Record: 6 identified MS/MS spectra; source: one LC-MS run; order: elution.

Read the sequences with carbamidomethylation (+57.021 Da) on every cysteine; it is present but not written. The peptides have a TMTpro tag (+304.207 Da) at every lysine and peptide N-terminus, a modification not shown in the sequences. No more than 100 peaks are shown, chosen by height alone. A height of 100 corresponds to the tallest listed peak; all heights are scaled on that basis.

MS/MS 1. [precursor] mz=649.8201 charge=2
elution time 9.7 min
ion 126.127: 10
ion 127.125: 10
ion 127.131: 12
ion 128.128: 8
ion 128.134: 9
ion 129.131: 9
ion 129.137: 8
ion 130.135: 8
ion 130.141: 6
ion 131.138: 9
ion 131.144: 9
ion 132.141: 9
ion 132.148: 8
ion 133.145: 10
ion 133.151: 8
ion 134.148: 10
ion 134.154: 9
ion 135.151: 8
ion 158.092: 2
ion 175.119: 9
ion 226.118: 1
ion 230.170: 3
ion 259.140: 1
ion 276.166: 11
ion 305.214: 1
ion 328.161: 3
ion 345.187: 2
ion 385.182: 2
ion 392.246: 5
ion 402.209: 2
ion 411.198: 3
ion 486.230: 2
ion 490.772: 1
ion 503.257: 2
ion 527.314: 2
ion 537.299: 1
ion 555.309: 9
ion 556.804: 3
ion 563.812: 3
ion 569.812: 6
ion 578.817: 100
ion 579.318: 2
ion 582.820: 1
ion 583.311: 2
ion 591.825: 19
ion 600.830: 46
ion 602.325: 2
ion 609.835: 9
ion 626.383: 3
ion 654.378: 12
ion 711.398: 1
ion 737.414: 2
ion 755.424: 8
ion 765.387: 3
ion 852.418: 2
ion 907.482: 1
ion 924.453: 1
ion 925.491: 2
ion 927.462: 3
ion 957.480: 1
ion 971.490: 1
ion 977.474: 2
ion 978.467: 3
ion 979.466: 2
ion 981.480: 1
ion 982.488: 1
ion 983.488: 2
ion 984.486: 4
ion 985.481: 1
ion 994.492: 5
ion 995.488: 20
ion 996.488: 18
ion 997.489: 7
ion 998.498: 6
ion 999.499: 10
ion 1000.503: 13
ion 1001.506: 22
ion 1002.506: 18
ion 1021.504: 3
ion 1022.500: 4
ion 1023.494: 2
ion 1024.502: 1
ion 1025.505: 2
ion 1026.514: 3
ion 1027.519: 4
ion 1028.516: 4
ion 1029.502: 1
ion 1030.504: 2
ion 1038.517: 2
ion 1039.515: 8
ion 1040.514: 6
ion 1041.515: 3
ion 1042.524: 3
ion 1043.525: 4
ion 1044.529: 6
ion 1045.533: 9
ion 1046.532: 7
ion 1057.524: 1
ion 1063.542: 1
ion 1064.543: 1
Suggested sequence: SYVTTS(ph)TR [0.85]; else SYVTT(ph)STR [0.10]
The fragments leave the site open.
PTMs: phosphorylation on S6
Theoretical neutral mass: 1297.6240 Da
Mass error: +1.3 ppm
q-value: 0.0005
Neutral mass: 1297.626 Da
Order not fixed by the main ion series: T5-S6
What each peak is for the first candidate: reporter ion = 126.127, reporter ion = 127.125, reporter ion = 127.131, reporter ion = 128.128, reporter ion = 128.134, reporter ion = 129.131, reporter ion = 129.137, reporter ion = 130.135, reporter ion = 130.141, reporter ion = 131.138, reporter ion = 131.144, reporter ion = 132.141, reporter ion = 132.148, reporter ion = 133.145, reporter ion = 133.151, reporter ion = 134.148, reporter ion = 134.154, reporter ion = 135.151, y1-17 = 158.092, y1 = 175.119, y2-17 = 259.140, y2 = 276.166, cleaved tag = 305.214, y3-98 = 345.187, b1 = 392.246, a2 = 527.314, b2-18 = 537.299, b2 = 555.309, p-98^2+ = 600.830, a3 = 626.383, b3 = 654.378, b4-18 = 737.414, b4 = 755.424, b6-98 = 925.491

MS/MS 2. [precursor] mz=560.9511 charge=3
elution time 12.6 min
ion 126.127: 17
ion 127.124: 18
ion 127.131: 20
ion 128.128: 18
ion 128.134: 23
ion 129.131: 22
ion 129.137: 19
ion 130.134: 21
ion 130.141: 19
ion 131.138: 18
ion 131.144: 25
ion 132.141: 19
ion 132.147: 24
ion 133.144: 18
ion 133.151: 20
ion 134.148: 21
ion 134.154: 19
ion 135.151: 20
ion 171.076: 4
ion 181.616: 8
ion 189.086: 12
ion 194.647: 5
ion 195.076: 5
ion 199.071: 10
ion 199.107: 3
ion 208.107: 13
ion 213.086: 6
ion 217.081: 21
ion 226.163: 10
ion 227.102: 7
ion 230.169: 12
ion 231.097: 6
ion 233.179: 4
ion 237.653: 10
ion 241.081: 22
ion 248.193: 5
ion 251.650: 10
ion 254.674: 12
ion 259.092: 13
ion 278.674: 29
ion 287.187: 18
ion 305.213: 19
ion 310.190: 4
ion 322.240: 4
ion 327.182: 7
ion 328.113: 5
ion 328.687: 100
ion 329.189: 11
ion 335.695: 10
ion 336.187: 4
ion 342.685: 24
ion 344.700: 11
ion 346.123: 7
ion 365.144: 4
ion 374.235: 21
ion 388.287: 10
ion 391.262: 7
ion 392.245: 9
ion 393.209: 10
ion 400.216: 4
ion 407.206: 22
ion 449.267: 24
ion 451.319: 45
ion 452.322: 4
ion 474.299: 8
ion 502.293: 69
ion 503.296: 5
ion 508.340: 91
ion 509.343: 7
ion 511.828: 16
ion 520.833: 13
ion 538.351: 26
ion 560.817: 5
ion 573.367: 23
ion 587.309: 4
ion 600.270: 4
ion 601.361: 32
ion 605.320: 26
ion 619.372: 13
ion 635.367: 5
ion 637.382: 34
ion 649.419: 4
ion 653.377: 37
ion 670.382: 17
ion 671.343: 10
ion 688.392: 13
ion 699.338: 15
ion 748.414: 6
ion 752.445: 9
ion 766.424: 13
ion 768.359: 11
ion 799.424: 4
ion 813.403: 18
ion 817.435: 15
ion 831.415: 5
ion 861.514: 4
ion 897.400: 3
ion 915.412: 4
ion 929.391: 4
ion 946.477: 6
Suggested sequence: S(ph)QVSEEEGK [0.99]
PTMs: phosphorylation on S1
Theoretical neutral mass: 1679.8264 Da
Mass error: +3.0 ppm
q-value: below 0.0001
Neutral mass: 1679.831 Da
Order not fixed by the main ion series: S4-E5
What each peak is: reporter ion = 126.127, reporter ion = 127.124, reporter ion = 127.131, reporter ion = 128.128, reporter ion = 128.134, reporter ion = 129.131, reporter ion = 129.137, reporter ion = 130.134, reporter ion = 130.141, reporter ion = 131.138, reporter ion = 131.144, reporter ion = 132.141, reporter ion = 132.147, reporter ion = 133.144, reporter ion = 133.151, reporter ion = 134.148, reporter ion = 134.154, reporter ion = 135.151, y1^2+ = 226.163, y2^2+ = 254.674, cleaved tag = 305.213, y3-18^2+ = 310.190, internal SEE-18 = 328.113, internal SEE = 346.123, y1 = 451.319, y1 M+1 = 452.322, b2-98 = 502.293, b2-98 M+1 = 503.296, y2 = 508.340, y2 M+1 = 509.343, b2 = 600.270, b3-98 = 601.361, y8^2+ = 605.320, y3-18 = 619.372, y3 = 637.382, a3 = 671.343, b4-98 = 688.392, b3 = 699.338, y4-18 = 748.414, y4 = 766.424, b4-18 = 768.359, b5-98 = 817.435, b5-18 = 897.400, b5 = 915.412, b6-98 = 946.477

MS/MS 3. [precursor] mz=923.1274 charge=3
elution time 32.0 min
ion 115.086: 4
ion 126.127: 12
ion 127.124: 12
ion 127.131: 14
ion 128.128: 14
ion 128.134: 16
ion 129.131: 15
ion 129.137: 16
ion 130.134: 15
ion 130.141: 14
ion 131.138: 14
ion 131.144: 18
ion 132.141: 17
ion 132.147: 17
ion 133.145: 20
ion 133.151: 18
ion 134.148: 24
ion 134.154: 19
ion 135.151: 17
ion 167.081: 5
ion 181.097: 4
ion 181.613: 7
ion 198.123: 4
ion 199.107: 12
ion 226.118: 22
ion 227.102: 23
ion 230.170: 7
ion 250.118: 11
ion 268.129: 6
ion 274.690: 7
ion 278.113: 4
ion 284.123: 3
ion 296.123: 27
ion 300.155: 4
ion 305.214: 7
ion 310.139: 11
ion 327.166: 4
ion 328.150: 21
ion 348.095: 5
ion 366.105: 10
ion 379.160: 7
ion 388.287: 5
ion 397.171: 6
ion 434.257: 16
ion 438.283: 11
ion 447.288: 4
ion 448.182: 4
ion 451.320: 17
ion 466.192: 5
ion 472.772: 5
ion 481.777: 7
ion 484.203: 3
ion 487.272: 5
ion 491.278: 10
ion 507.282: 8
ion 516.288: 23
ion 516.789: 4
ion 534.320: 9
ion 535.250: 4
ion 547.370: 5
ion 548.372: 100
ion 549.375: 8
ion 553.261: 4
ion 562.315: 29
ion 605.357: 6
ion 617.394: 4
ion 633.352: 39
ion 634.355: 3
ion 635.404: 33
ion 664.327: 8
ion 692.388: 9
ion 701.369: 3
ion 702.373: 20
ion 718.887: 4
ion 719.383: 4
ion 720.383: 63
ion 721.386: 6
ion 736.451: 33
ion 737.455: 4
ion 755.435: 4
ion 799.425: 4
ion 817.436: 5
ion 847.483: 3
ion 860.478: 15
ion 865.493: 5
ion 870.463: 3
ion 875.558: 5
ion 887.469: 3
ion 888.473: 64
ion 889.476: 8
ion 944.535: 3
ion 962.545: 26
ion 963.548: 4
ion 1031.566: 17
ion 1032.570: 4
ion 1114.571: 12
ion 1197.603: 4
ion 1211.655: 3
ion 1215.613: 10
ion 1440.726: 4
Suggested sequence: EGAASPAPETPQPTS(ph)PETSPK [0.98]
PTMs: phosphorylation on S15
Theoretical neutral mass: 2766.3610 Da
Mass error: -0.2 ppm
Neutral mass: 2766.360 Da
Order not fixed by the main ion series: P8-E9, P11-Q12, P13-S15
What each peak is: reporter ion = 126.127, reporter ion = 127.124, reporter ion = 127.131, reporter ion = 128.128, reporter ion = 128.134, reporter ion = 129.131, reporter ion = 129.137, reporter ion = 130.134, reporter ion = 130.141, reporter ion = 131.138, reporter ion = 131.144, reporter ion = 132.141, reporter ion = 132.147, reporter ion = 133.145, reporter ion = 133.151, reporter ion = 134.148, reporter ion = 134.154, reporter ion = 135.151, internal TP-18 = 181.097, internal PQ-28 = 198.123, internal TP = 199.107, internal PQ = 226.118, internal PE = 227.102, y2^2+ = 274.690, cleaved tag = 305.214, internal PET-18 = 310.139, internal TPQ = 327.166, internal PET = 328.150, internal PTS(ph)-18 = 348.095, internal PTS(ph) = 366.105, b1 = 434.257, y1 = 451.320, y6-18^2+ = 472.772, y6^2+ = 481.777, b2 = 491.278, y7-98^2+ = 516.288, y7-98^2+ M+1 = 516.789, a3 = 534.320, y2 = 548.372, y2 M+1 = 549.375, internal PETPQ = 553.261, b3 = 562.315, a4 = 605.357, y3-18 = 617.394, b4 = 633.352, b4 M+1 = 634.355, y3 = 635.404, y9^2+ = 664.327, a5 = 692.388, b5-18 = 702.373, b5 = 720.383, b5 M+1 = 721.386, y4 = 736.451, y4 M+1 = 737.455, b6-18 = 799.425, b6 = 817.436, y5-18 = 847.483, a7 = 860.478, y5 = 865.493, b7-18 = 870.463, b7 = 888.473, b7 M+1 = 889.476, y6-18 = 944.535, y6 = 962.545, y6 M+1 = 963.548, y7-98 = 1031.566, y7-98 M+1 = 1032.570, b9 = 1114.571, b10-18 = 1197.603, b10 = 1215.613, b12 = 1440.726

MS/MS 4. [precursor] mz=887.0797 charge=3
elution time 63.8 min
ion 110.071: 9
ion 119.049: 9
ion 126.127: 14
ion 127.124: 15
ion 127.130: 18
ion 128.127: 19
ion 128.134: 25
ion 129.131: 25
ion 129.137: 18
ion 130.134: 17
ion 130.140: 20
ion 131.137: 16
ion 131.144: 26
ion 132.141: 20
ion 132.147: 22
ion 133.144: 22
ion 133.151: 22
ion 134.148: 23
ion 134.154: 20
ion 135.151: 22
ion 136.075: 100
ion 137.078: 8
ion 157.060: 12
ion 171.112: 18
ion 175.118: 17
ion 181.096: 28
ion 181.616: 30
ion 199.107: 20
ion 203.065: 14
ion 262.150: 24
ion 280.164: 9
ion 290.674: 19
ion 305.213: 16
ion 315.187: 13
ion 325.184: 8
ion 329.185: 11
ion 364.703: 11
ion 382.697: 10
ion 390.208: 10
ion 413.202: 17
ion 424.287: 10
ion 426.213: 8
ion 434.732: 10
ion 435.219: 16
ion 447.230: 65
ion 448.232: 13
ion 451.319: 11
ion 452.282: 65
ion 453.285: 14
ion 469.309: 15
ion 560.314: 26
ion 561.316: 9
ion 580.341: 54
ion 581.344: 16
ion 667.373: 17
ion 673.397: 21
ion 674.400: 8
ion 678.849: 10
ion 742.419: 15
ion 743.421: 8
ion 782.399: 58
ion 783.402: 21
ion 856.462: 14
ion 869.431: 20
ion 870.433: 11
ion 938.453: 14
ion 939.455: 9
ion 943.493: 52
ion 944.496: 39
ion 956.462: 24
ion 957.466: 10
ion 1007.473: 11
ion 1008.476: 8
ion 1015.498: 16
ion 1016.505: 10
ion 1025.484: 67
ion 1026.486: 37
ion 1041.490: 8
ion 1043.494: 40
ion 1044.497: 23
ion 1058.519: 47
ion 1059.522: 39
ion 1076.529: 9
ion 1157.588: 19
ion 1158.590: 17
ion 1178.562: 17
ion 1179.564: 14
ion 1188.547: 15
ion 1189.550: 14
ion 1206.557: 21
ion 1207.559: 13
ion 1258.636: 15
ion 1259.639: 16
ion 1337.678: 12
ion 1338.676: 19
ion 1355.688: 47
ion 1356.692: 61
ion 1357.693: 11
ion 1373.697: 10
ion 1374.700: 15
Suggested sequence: FQSDSSSYPTVDSNS(ph)LLGQSR [0.99]
PTMs: phosphorylation on S15
Theoretical neutral mass: 2658.2135 Da
Mass error: +1.4 ppm
Neutral mass: 2658.217 Da
Order not fixed by the main ion series: P9-S15
What each peak is: reporter ion = 126.127, reporter ion = 127.124, reporter ion = 127.130, reporter ion = 128.127, reporter ion = 128.134, reporter ion = 129.131, reporter ion = 129.137, reporter ion = 130.134, reporter ion = 130.140, reporter ion = 131.137, reporter ion = 131.144, reporter ion = 132.141, reporter ion = 132.147, reporter ion = 133.144, reporter ion = 133.151, reporter ion = 134.148, reporter ion = 134.154, reporter ion = 135.151, imm Y = 136.075, imm Y M+1 = 137.078, internal LG = 171.112, y1 = 175.118, internal PT-18 = 181.096, internal PT = 199.107, internal SD = 203.065, y2 = 262.150, cleaved tag = 305.213, y3 = 390.208, internal PTVD = 413.202, a1 = 424.287, y4 = 447.230, y4 M+1 = 448.232, b1 = 452.282, b1 M+1 = 453.285, y5 = 560.314, y5 M+1 = 561.316, b2 = 580.341, b2 M+1 = 581.344, b3 = 667.373, y6 = 673.397, y6 M+1 = 674.400, y7-98 = 742.419, y7-98 M+1 = 743.421, b4 = 782.399, b4 M+1 = 783.402, y8-98 = 856.462, b5 = 869.431, b5 M+1 = 870.433, b6-18 = 938.453, b6-18 M+1 = 939.455, y9-98 = 943.493, y9-98 M+1 = 944.496, b6 = 956.462, b6 M+1 = 957.466, a7 = 1015.498, a7 M+1 = 1016.505, b7-18 = 1025.484, b7-18 M+1 = 1026.486, b7 = 1043.494, b7 M+1 = 1044.497, y10-98 = 1058.519, y10-98 M+1 = 1059.522, y11-98 = 1157.588, y11-98 M+1 = 1158.590, a8 = 1178.562, a8 M+1 = 1179.564, b8-18 = 1188.547, b8-18 M+1 = 1189.550, b8 = 1206.557, b8 M+1 = 1207.559, y12-98 = 1258.636, y12-98 M+1 = 1259.639, y13-98 = 1355.688, y13-98 M+1 = 1356.692, y13-98 M+2 = 1357.693

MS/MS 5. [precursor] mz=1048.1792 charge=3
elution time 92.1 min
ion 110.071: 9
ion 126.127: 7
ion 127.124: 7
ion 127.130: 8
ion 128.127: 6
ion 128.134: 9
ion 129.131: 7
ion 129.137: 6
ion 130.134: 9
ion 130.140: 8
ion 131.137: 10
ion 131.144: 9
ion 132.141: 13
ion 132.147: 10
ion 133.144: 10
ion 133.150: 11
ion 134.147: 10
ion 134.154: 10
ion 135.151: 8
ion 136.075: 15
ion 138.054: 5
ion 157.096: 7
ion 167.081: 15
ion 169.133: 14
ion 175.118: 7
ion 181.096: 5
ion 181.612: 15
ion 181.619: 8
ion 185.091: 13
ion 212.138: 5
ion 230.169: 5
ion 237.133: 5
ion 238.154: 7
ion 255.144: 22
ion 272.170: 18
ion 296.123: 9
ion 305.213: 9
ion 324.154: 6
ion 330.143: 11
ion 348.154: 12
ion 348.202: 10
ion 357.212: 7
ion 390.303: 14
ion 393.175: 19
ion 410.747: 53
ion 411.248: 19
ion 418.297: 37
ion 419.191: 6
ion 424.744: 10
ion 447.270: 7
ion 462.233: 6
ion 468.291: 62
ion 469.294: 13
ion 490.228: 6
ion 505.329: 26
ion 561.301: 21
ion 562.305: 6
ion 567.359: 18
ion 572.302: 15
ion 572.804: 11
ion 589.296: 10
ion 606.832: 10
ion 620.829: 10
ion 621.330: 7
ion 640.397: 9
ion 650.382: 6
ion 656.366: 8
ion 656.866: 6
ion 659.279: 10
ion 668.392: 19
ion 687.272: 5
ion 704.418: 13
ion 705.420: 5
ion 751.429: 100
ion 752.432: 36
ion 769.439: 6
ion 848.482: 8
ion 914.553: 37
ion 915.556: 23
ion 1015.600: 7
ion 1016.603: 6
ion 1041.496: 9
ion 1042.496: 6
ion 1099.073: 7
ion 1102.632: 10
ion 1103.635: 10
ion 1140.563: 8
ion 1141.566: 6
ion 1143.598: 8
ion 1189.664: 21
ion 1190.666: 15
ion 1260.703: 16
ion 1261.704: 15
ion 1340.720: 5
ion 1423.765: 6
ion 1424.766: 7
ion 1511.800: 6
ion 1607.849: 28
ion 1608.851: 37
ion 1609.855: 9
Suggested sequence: ISYT(ph)PPES(ph)PVPSYASSTPLHVPVPR [0.99]
PTMs: phosphorylation on T4 and phosphorylation on S8
Theoretical neutral mass: 3141.5150 Da
Mass error: +0.3 ppm
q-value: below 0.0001
Neutral mass: 3141.516 Da
Order not fixed by the main ion series: T4-V10, P11-S12, P18-L19, P22-V23
What each peak is: imm H = 110.071, reporter ion = 126.127, reporter ion = 127.124, reporter ion = 127.130, reporter ion = 128.127, reporter ion = 128.134, reporter ion = 129.131, reporter ion = 129.137, reporter ion = 130.134, reporter ion = 130.140, reporter ion = 131.137, reporter ion = 131.144, reporter ion = 132.141, reporter ion = 132.147, reporter ion = 133.144, reporter ion = 133.150, reporter ion = 134.147, reporter ion = 134.154, reporter ion = 135.151, imm Y = 136.075, internal PS-28 = 157.096, internal PS-18 = 167.081, y1 = 175.118, internal PS = 185.091, internal HV = 237.133, y2-17 = 255.144, y2 = 272.170, cleaved tag = 305.213, internal PPE = 324.154, internal PSY-18 = 330.143, internal PSY = 348.154, internal PLH = 348.202, a1 = 390.303, b1 = 418.297, internal PSYA = 419.191, internal PLHV = 447.270, y4 = 468.291, y4 M+1 = 469.294, b2 = 505.329, y5 = 567.359, a3 = 640.397, b3-18 = 650.382, b3 = 668.392, internal PPES(ph)PV = 687.272, y6 = 704.418, y6 M+1 = 705.420, b4-98 = 751.429, b4-98 M+1 = 752.432, b5-98 = 848.482, y8 = 914.553, y8 M+1 = 915.556, y9 = 1015.600, y9 M+1 = 1016.603, y19-18^2+ = 1041.496, y10 = 1102.632, y10 M+1 = 1103.635, y11 = 1189.664, y11 M+1 = 1190.666, y12 = 1260.703, y12 M+1 = 1261.704, y13 = 1423.765, y13 M+1 = 1424.766, y15 = 1607.849, y15 M+1 = 1608.851, y15 M+2 = 1609.855

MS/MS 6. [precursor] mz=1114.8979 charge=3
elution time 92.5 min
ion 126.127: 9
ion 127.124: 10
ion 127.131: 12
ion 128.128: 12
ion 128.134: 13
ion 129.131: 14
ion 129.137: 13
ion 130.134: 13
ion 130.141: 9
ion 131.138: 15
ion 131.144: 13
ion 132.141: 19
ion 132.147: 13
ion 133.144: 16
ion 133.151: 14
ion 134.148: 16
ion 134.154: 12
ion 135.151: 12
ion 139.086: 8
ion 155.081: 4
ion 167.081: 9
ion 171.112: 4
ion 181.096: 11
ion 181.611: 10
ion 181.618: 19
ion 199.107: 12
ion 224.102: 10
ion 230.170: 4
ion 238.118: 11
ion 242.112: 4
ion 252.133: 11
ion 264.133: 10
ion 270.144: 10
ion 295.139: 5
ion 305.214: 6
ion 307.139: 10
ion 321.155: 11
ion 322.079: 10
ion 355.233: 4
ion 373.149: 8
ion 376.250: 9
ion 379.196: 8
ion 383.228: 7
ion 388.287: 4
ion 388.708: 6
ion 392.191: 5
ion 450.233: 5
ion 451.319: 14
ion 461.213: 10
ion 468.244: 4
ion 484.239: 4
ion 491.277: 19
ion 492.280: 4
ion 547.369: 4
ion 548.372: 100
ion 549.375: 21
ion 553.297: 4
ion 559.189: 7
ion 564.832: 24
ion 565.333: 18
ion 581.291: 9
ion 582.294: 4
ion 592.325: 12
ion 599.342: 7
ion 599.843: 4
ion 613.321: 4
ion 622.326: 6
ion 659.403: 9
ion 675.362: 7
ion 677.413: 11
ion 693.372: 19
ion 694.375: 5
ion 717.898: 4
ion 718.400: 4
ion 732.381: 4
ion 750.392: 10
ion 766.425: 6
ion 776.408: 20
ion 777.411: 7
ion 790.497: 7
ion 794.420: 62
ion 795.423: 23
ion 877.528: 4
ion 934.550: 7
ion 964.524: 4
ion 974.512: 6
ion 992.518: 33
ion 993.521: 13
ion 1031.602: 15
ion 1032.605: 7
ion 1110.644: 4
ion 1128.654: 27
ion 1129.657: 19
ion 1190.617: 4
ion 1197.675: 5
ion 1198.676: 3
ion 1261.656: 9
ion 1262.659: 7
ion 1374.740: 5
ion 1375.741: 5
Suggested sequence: ADTTTPTPTAILAPGS(ph)PAS(ph)PPGSLEPK [0.99]
PTMs: phosphorylation on S16 and phosphorylation on S19
Theoretical neutral mass: 3341.6694 Da
Mass error: +0.7 ppm
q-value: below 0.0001
Neutral mass: 3341.672 Da
Order not fixed by the main ion series: P6-T7, P8-T9, L12-S16, P17-S19
What each peak is: reporter ion = 126.127, reporter ion = 127.124, reporter ion = 127.131, reporter ion = 128.128, reporter ion = 128.134, reporter ion = 129.131, reporter ion = 129.137, reporter ion = 130.134, reporter ion = 130.141, reporter ion = 131.138, reporter ion = 131.144, reporter ion = 132.141, reporter ion = 132.147, reporter ion = 133.144, reporter ion = 133.151, reporter ion = 134.148, reporter ion = 134.154, reporter ion = 135.151, internal PG = 155.081, internal TP-28 = 171.112, internal TP-18 = 181.096, internal TP = 199.107, internal PGS-18 = 224.102, internal PGS = 242.112, internal PPG = 252.133, internal PTA = 270.144, cleaved tag = 305.214, internal PGS(ph) = 322.079, b1 = 376.250, internal PTAI = 383.228, y1 = 451.319, internal PTPTA = 468.244, internal PGSLE = 484.239, b2 = 491.277, b2 M+1 = 492.280, y2 = 548.372, y2 M+1 = 549.375, y8^2+ = 564.832, y8^2+ M+1 = 565.333, internal PPGSLE = 581.291, internal PPGSLE M+1 = 582.294, b3 = 592.325, y9-98^2+ = 599.342, y9-98^2+ M+1 = 599.843, y3-18 = 659.403, b4-18 = 675.362, y3 = 677.413, b4 = 693.372, b4 M+1 = 694.375, y11^2+ = 732.381, a5 = 766.425, b5-18 = 776.408, b5-18 M+1 = 777.411, y4 = 790.497, b5 = 794.420, b5 M+1 = 795.423, y5 = 877.528, y6 = 934.550, a7 = 964.524, b7-18 = 974.512, b7 = 992.518, b7 M+1 = 993.521, y7 = 1031.602, y7 M+1 = 1032.605, y8-18 = 1110.644, y8 = 1128.654, y8 M+1 = 1129.657, b9 = 1190.617, y9-98 = 1197.675, y9-98 M+1 = 1198.676, b10 = 1261.656, b10 M+1 = 1262.659, b11 = 1374.740, b11 M+1 = 1375.741

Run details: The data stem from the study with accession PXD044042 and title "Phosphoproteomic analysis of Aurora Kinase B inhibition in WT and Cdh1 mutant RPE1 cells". Sample species: Homo sapiens. Sample conditions: strain: RPE1; material: cells; tmt mix: wild type and Cdh1 mutant, barasertib and untreated. Cleavage enzyme: trypsin. Spectra were acquired by HCD fragmentation; the instrument was Orbitrap Eclipse.